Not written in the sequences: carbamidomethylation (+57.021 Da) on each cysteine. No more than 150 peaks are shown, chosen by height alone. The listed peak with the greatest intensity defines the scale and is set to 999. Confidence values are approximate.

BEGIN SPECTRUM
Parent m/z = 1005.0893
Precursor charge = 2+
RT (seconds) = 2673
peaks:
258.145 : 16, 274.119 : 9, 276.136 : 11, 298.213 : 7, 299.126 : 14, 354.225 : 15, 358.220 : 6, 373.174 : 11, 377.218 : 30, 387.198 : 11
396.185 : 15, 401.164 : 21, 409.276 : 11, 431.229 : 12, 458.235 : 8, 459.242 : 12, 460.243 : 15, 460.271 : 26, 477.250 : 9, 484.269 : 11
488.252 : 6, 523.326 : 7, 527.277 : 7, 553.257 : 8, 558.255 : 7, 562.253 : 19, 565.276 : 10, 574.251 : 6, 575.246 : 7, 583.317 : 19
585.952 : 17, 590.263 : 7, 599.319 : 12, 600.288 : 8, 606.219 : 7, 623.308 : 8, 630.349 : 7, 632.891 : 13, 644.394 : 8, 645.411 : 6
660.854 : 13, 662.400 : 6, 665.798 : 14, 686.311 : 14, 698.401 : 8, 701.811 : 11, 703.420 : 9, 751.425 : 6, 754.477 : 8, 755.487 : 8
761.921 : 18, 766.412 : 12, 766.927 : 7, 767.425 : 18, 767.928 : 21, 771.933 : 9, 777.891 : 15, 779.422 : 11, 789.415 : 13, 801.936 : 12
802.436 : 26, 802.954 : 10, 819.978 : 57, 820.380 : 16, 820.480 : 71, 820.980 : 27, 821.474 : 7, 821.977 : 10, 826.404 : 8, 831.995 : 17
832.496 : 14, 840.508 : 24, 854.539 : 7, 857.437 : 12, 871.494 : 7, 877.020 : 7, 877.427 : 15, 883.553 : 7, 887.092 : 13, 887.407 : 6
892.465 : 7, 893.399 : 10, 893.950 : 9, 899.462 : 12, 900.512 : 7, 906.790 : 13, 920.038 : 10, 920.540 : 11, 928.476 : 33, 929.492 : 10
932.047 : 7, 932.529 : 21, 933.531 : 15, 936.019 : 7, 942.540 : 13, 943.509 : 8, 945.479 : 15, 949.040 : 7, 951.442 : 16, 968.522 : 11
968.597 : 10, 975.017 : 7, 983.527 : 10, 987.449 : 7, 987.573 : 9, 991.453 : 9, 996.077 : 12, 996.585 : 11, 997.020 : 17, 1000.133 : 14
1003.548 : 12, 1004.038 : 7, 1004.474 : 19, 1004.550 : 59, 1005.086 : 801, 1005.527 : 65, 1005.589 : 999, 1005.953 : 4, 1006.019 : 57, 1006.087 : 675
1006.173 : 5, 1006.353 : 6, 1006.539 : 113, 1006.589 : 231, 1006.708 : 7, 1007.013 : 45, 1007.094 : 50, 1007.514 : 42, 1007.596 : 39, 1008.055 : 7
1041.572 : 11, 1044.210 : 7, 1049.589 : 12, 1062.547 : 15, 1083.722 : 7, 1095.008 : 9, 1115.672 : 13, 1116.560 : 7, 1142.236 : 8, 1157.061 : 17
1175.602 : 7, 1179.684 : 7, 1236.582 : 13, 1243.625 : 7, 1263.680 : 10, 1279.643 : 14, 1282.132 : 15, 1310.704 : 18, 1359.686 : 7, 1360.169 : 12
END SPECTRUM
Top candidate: LGSLPMSEILKPVIALAEK
Probability: 99%
Alternatives: -
Formula: C92H161N21O26S; Explained intensity: 59%; Backbone bonds with an ion: 11 of 18; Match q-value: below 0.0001; Observed mass: 2008.164 Da; Order taken from the database: L1-G2, P5-M6, S7-I9, P12-V13, I14-A15, A17-E18
Interpreted peaks:
258.145,b3
460.271,y4
599.319,b6
644.394,y6
766.927,b15-NH3 2+
819.978,y15 2+
820.480,y15 2+ isotope
820.980,y15 2+ 2nd isotope
831.995,b16 2+
832.496,b16 2+ isotope
840.508,y8
920.038,y17 2+
920.540,y17 2+ isotope
928.476,b9
932.047,b18 2+
968.597,y9
996.077,precursor-H2O 2+
996.585,precursor-H2O 2+ isotope
1005.086,precursor 2+
1005.589,precursor 2+ isotope
1006.087,precursor 2+ 2nd isotope
1041.572,b10

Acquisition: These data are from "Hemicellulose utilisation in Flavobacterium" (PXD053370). The biological material was derived from Flavobacterium sp. F52. Experimental condition: strain: DSM2064 (UW101); material: whole cells; medium: minimal A medium with xyloglucan. The protease here was trypsin. Instrument = Orbitrap Fusion.